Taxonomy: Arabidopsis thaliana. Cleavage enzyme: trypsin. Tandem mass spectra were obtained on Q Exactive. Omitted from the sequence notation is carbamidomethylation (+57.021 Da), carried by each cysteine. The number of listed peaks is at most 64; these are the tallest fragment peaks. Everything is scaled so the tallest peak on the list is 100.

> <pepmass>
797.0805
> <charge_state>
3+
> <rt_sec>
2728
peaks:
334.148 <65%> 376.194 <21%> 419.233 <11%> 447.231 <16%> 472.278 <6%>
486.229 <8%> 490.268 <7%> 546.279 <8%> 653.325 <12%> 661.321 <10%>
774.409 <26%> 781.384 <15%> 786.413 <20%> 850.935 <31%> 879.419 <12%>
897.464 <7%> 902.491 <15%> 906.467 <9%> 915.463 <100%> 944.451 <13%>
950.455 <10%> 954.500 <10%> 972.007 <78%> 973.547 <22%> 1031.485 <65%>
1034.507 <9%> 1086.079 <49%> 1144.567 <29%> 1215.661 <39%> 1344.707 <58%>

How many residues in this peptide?
Number of residues: 22.

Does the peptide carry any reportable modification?
No modification to report.

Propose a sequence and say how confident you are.
FADLIEENIEELAKLDAVDGGK - 99%

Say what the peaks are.
419.233 = a4; 447.231 = b4; 546.279 = y6; 661.321 = y7; 774.409 = y8; 786.413 = y15^2; 850.935 = y16^2; 902.491 = y9; 906.467 = y17-H2O^2; 915.463 = y17^2; 972.007 = y18^2; 973.547 = y10; 1086.079 = y20^2; 1215.661 = y12; 1344.707 = y13

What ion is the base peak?
The m/z 915.463 peak is y17^2, meaning the last 17 residues (EENIEELAKLDAVDGGK), charge 2+.

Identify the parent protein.
Aldehyde dehydrogenase family 2 member C4 (ALDH2C4, Q56YU0), residues 90 to 111 (other genes whose proteins hold it: 1).

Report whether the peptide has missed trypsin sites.
1 skipped, after K14.

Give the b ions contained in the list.
b4.